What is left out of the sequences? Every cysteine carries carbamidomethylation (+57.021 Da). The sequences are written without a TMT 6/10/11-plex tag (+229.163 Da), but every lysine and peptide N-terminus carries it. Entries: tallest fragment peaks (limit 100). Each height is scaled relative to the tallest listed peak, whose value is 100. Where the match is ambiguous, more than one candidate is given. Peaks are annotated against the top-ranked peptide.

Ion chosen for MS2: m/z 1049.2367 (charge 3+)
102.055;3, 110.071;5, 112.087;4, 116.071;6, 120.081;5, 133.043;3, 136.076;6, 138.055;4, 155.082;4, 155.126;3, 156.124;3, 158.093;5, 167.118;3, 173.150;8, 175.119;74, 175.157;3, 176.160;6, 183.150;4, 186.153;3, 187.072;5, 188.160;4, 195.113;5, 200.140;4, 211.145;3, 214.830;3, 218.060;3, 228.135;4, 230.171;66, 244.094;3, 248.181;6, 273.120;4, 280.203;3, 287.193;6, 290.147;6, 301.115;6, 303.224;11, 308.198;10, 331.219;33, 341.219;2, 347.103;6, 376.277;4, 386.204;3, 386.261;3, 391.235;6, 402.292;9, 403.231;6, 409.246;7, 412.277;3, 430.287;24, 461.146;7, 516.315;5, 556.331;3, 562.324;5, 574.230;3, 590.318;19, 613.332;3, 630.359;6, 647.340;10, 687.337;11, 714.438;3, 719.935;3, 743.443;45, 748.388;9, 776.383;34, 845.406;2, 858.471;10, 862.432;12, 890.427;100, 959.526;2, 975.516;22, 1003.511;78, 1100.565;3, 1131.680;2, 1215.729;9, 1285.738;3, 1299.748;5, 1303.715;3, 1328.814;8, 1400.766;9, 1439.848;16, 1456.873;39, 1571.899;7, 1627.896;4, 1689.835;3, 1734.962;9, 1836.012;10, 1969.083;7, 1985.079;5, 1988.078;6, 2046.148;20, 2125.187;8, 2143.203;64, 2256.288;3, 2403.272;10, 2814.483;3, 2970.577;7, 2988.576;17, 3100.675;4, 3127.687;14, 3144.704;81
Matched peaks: 102.055 = immonium E, 112.087 = immonium R-NH3, 133.043 = immonium C(cam), 136.076 = immonium Y, 158.093 = y1-NH3, 167.118 = PP-CO internal, 175.119 = y1, 183.150 = LP-CO internal, 187.072 = GE internal, 195.113 = PP internal, 200.140 = NL-CO internal, 211.145 = LP internal, 218.060 = CG internal, 228.135 = NL internal, 230.171 = whole tag, 244.094 = EN internal, 273.120 = y2-NH3, 290.147 = y2, 301.115 = GEN internal, 303.224 = a1, 308.198 = LPP internal, 331.219 = b1, 341.219 = LNL internal, 347.103 = CGE internal, 386.204 = y3-NH3, 402.292 = a2, 403.231 = y3, 409.246 = PPLT internal, 412.277 = b2-H2O, 430.287 = b2, 461.146 = CGEN internal, 516.315 = y4, 562.324 = a3, 590.318 = b3, 613.332 = y5-NH3, 630.359 = y5, 647.340 = b4, 687.337 = PPLTYD internal, 714.438 = DQLK internal, 719.935 = y10-H2O 2+, 743.443 = y6, 748.388 = a5, 776.383 = b5, 858.471 = y7, 862.432 = a6, 890.427 = b6, 975.516 = a7, 1003.511 = b7, 1100.565 = b8, 1215.729 = y8, 1328.814 = y9, 1439.848 = y10-NH3, 1456.873 = y10, 1571.899 = y11, 1689.835 = b13, 1734.962 = y12, 1836.012 = y13, 2046.148 = y15, 2125.187 = y16-H2O, 2143.203 = y16, 2256.288 = y17, 2403.272 = b17
Leading candidate: TVCGENLPPLTYDQLKDLNLLDR - high, 99%
PTMs: only the fixed ones | Mass error: -0.4 ppm | Intensity explained: 78% | Bonds covered: 21 of 22 | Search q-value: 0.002 | From protein: Lanosterol 14-alpha demethylase (CYP51A1, Q16850) | Position in protein: 349-371 | Protein's organism: Homo sapiens | Observed mass: 3144.688 Da

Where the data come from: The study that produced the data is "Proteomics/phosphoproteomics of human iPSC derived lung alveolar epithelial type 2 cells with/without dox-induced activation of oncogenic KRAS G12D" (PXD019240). Taxonomy: Homo sapiens. The enzyme used for digestion was trypsin. The mass spectrometer was Q Exactive HF-X. Note that fragments of known charge are reported as if singly charged.